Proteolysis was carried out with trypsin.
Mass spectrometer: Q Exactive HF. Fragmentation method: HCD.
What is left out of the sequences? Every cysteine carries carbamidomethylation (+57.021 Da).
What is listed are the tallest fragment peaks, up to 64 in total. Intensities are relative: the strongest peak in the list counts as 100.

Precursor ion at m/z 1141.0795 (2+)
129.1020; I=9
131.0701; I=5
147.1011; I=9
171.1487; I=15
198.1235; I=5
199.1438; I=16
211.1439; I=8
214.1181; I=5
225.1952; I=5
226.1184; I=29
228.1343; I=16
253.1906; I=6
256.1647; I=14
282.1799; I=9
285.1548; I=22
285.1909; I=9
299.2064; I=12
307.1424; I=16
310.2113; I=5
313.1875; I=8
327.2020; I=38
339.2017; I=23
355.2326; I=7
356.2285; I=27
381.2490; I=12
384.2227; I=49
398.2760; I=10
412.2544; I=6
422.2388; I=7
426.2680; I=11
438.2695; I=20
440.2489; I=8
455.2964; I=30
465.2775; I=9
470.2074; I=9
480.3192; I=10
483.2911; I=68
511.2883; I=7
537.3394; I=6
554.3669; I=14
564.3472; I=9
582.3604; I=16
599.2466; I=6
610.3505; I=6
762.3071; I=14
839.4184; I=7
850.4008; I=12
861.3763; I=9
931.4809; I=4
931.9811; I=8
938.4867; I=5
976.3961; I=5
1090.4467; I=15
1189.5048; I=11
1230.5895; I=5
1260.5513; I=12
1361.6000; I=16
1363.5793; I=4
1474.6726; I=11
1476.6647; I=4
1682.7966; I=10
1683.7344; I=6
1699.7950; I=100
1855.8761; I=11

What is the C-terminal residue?
Lysine, K.

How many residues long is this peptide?
It contains 21 residues.

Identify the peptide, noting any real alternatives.
VVAGVGVPQLTAVNDVYEYCK (firm)

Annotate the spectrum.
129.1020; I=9 y1-H2O
131.0701; I=5 ?
147.1011; I=9 ?
171.1487; I=15 a2
198.1235; I=5 internal-PQ-CO
199.1438; I=16 b2
211.1439; I=8 ?
214.1181; I=5 internal-VN
225.1952; I=5 ?
226.1184; I=29 internal-PQ
228.1343; I=16 internal-VAG
253.1906; I=6 ?
256.1647; I=14 internal-VGV
282.1799; I=9 ?
285.1548; I=22 internal-AVN
285.1909; I=9 ?
299.2064; I=12 a4
307.1424; I=16 y2
310.2113; I=5 ?
313.1875; I=8 internal-GVGV
327.2020; I=38 b4
339.2017; I=23 internal-PQL
355.2326; I=7 ?
356.2285; I=27 ?
381.2490; I=12 ?
384.2227; I=49 ?
398.2760; I=10 a5
412.2544; I=6 ?
422.2388; I=7 ?
426.2680; I=11 b5
438.2695; I=20 internal-VPQL
440.2489; I=8 internal-PQLT
455.2964; I=30 a6
465.2775; I=9 b6-H2O
470.2074; I=9 y3
480.3192; I=10 ?
483.2911; I=68 b6
511.2883; I=7 internal-PQLTA
537.3394; I=6 ?
554.3669; I=14 a7
564.3472; I=9 b7-H2O
582.3604; I=16 b7
599.2466; I=6 y4
610.3505; I=6 internal-PQLTAV
762.3071; I=14 y5
839.4184; I=7 ?
850.4008; I=12 y14++
861.3763; I=9 y6
931.4809; I=4 ?
931.9811; I=8 ?
938.4867; I=5 ?
976.3961; I=5 y7
1090.4467; I=15 y8
1189.5048; I=11 y9
1230.5895; I=5 ?
1260.5513; I=12 y10
1361.6000; I=16 y11
1363.5793; I=4 ?
1474.6726; I=11 y12
1476.6647; I=4 ?
1682.7966; I=10 ?
1683.7344; I=6 ?
1699.7950; I=100 y14
1855.8761; I=11 y16